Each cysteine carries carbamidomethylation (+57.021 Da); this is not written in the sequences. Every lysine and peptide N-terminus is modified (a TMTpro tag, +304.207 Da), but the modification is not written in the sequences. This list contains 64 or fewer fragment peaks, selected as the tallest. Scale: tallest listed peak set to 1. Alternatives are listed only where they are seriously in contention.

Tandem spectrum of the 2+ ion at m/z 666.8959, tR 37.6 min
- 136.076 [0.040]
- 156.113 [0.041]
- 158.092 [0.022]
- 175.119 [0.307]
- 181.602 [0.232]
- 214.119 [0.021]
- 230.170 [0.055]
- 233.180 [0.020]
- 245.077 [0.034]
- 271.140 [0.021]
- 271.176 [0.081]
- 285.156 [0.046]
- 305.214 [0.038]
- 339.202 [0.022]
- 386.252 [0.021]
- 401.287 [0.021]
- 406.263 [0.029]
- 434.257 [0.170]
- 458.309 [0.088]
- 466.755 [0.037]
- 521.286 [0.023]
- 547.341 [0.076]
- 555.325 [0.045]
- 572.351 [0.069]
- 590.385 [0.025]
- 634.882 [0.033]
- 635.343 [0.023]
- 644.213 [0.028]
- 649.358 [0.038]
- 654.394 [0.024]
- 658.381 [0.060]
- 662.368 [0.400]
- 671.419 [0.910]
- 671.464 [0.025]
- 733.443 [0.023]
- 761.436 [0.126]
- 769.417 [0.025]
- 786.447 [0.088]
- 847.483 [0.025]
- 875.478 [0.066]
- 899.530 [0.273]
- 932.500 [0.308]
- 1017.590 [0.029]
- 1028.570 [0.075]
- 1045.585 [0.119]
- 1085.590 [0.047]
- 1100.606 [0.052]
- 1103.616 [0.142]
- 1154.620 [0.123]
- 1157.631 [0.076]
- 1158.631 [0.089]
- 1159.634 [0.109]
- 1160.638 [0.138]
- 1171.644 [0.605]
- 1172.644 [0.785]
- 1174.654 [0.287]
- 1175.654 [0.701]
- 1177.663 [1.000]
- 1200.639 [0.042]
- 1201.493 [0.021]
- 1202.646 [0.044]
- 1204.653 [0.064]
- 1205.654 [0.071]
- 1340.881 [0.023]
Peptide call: EIDVNGILR
Confidence: 50%
Alternative assignments: EIDVNGIIR [50%]
Leucine and isoleucine cannot be told apart here.
Ions assigned under the best match: 158.09 (y1-NH3+); 175.12 (y1+); 271.14 (int VNG); 271.18 (y2-NH3+); 285.16 (int NGI); 305.21 (cleaved tag); 401.29 (y3+); 406.26 (a1+); 434.26 (b1+); 458.31 (y4+); 547.34 (b2+); 555.33 (y5-NH3+); 572.35 (y5+); 654.39 (y6-NH3+); 658.38 (prec-NH3++); 662.37 (b3+); 671.42 (y6+); 733.44 (a4+); 761.44 (b4+); 769.42 (y7-NH3+); 786.45 (y7+); 847.48 (a5+); 875.48 (b5+); 899.53 (y8+); 932.50 (b6+); 1017.59 (a7+); 1045.59 (b7+)

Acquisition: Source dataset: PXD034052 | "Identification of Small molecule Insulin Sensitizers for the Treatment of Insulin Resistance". The origin of the sample is Mus musculus. Sample details: multiplex: pooled TMTpro-16plex channels of mixed experimental conditions. Digestion protease: trypsin. Mass spectrometer: Orbitrap Eclipse. Fragmentation method: HCD.